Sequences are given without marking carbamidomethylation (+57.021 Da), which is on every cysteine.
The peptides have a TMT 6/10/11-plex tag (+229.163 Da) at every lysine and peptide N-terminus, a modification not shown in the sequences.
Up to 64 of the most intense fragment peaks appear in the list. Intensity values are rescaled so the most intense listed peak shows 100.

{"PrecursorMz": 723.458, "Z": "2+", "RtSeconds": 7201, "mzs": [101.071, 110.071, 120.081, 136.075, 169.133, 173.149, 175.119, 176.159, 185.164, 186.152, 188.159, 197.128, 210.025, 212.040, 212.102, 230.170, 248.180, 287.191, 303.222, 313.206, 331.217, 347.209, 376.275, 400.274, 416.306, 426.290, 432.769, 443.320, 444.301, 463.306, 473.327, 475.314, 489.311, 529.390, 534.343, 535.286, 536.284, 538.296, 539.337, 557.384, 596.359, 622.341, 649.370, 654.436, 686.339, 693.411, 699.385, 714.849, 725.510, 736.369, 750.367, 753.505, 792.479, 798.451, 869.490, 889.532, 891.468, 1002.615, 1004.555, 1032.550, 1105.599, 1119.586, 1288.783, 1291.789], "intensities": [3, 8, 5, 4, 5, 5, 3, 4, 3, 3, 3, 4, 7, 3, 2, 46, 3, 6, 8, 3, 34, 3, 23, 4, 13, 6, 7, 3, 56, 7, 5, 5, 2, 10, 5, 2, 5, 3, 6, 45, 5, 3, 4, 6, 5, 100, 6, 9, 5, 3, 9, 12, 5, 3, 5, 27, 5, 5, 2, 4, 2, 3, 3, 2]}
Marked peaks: y1 = 376.275, y2 = 539.337, y3 = 596.359, y4 = 693.411, y4^2 = 347.209, y5 = 792.479, y6 = 889.532, y7 = 1002.615, b1 = 331.217, b2 = 444.301, b3 = 557.384, b4 = 654.436, b5 = 753.505, b2-H2O = 426.290, a1 = 303.222, a2 = 416.306, a3 = 529.390, a5 = 725.510, int. PV-CO = 169.133, int. PV = 197.128, immonium Y = 136.075, intact tag = 230.170
Match: TLLPVPGYK (prob. 99%)
Elemental formula: C64[13C]8H118N12[15N]2O16
Intensity explained: 70%
Cleavages seen: 8 of 8
Protein's organism: Mus musculus
Precursor neutral mass: 1444.901 Da
Order not shown by the fragments: none

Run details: The specimen is from Mus musculus. Sample details: material: primary lung fibroblasts; tmt channels: control, hypoosmotic, hyperosmotic, low temperature, high temperature (duplicates) mixed in one run. Protein cleavage by trypsin. Instrument: Q Exactive, HCD.